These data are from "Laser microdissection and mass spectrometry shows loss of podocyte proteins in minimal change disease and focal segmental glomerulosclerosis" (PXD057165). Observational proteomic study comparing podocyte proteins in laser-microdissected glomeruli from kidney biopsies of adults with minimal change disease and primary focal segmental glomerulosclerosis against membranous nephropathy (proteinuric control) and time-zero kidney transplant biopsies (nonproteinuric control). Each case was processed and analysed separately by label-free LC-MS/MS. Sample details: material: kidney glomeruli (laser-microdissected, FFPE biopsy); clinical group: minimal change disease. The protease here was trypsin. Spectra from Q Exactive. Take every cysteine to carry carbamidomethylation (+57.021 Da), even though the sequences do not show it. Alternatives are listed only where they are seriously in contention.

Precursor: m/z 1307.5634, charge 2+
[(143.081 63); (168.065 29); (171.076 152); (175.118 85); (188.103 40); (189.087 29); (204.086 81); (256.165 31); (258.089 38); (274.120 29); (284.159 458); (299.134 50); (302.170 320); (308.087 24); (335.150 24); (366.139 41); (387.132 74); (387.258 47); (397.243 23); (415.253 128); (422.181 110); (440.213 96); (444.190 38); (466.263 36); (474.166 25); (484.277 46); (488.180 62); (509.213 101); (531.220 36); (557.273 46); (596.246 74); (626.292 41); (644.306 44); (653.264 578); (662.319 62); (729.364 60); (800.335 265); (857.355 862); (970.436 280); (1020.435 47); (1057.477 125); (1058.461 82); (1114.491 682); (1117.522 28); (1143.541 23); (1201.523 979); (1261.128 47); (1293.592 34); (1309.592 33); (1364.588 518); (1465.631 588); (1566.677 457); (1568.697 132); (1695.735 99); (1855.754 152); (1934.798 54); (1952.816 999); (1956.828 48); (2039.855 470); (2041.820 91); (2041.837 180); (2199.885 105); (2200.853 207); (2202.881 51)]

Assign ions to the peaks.
y1 +R 175.12, y2 +C 335.15, y3 +S 422.18, y4 +S 509.21, y5 +S 596.25, y6 +G 653.26, y7 +F 800.34, y8 +G 857.36, y9 +L 970.44, y10 +S 1057.48, y11 +G 1114.49, y12 +S 1201.52, y13 +Y 1364.59, y14 +T 1465.63, y15 +T 1566.68, y16 +Q[Deamidated] 1695.74, y17 +C 1855.75, y18 +P 1952.82, y19 +S 2039.86, y19^2 1020.44, y20 +C 2199.89, b2 +TS 189.09, b3 +L 302.17, b4 +L 415.25, b6 +CS 662.32, y18-18 1934.80, b2-18 171.08, b3-18 284.16, b4-18 397.24, b5-18 557.27, b6-18 644.31, a4 387.26, int PC 258.09, int LC 274.12, int PCQ[Deamidated] 387.13, int SPCQ[Deamidated] 474.17, int PCQ[Deamidated]T 488.18

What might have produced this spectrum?
TSLLCSPCQ[Deamidated]TTYSGSLGFGSSSCR (prob. 0.99)

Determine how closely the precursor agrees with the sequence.
The expected m/z is 1307.5645, making the error -0.9 ppm.

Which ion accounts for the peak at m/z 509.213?
m/z 509.213 is labelled y4, which refers to the last 4 residues (SSCR), charge 1+.

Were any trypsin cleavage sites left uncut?
Zero missed sites.

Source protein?
Keratin-associated protein 13-1 (KRTAP13-1, Q8IUC0), residues 85 to 108.